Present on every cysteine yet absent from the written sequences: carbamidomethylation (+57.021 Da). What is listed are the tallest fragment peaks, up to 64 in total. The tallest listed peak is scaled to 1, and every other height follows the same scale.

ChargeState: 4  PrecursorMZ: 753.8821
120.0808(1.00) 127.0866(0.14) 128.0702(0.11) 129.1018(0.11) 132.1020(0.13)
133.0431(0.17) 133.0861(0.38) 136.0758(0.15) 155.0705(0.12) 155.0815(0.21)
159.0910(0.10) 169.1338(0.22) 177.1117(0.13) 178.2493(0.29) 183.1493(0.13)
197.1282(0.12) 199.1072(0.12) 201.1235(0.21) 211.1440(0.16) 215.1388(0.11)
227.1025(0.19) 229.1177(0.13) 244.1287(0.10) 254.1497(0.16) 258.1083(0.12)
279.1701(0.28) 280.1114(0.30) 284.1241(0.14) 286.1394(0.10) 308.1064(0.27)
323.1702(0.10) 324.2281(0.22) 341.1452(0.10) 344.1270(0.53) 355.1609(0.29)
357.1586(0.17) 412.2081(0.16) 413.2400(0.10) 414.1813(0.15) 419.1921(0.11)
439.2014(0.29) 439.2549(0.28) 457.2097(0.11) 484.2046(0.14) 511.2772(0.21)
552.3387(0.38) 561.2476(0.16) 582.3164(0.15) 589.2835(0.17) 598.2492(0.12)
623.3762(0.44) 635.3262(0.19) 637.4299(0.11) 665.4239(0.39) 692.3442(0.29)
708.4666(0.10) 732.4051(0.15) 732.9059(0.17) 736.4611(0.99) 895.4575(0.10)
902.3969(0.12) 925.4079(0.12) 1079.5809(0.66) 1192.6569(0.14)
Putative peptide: LPIIDIAPMDIGGPEQEFGVDIGPVCFL
Certainty: highly likely
Elemental formula: C138H214N30O41S2
Precursor error: -1.0 ppm
Organism: Homo sapiens
Measured neutral mass: 3011.499 Da
Peaks accounted for:
120.0808	Imm-F
736.4611	b(7)
1079.5809	b(10)
344.1270	PMD internal
623.3762	PIIDIA internal
665.4239	b(6)
552.3387	b(5)
355.1609	PEQ internal
439.2014	y(3)
692.3442	y(6)
439.2549	PIID internal
279.1701	y(2)
324.2281	b(3)
635.3262	y(5)
357.1586	PVC internal
133.0431	Imm-C(cam)
211.1440	b(2)
254.1497	GPV internal
414.1813	GPVC internal
484.2046	PEQE internal
284.1241	GPE internal
1192.6569	b(11)
132.1020	y(1)
183.1493	a(2)
419.1921	FGVD internal
457.2097	PMDI internal
637.4299	a(6)
286.1394	DIG internal
341.1452	GGPE internal
708.4666	a(7)
413.2400	IDIA internal

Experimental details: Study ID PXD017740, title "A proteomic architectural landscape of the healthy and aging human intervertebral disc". This sample is of Homo sapiens origin. Recorded for this sample: material: intervertebral disc; extract: 4M guanidine hydrochloride extract, tryptic peptides; fraction: high pH reversed-phase fraction 2. Cleaved with trypsin. Spectra were acquired by HCD fragmentation; the instrument was Orbitrap Fusion Lumos.